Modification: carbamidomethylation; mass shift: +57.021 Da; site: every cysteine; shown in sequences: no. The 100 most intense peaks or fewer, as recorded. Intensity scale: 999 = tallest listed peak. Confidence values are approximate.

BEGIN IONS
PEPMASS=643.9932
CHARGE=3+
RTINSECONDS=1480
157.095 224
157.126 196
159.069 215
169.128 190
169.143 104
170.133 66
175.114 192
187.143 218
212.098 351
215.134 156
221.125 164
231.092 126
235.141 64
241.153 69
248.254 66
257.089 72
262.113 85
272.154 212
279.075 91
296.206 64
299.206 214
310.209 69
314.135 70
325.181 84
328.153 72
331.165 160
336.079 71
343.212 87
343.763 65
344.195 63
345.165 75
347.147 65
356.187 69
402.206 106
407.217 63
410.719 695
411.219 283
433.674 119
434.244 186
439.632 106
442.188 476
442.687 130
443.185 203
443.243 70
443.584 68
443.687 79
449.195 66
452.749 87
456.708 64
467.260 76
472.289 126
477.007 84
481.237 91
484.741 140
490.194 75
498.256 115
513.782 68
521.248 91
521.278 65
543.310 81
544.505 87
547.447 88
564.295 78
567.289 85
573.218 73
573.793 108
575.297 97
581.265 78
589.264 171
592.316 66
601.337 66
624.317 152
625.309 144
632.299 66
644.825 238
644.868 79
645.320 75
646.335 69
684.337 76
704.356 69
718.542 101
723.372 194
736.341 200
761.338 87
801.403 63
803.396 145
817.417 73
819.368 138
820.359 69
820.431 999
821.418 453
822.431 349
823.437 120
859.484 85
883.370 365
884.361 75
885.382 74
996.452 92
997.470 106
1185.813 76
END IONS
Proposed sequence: SPVSAPSPPLDTLSDYQR
Estimated probability: 0.60
Observed mass: 1928.958 Da
Peak identities:
m/z 157.095: a2
m/z 521.278: b6-H2O
m/z 581.265: y4
m/z 723.372: b8
m/z 820.431: b9
m/z 997.470: y8

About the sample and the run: Sample conditions: organism: Rattus norvegicus; material: brain; group: V. Proteolytic enzyme: trypsin.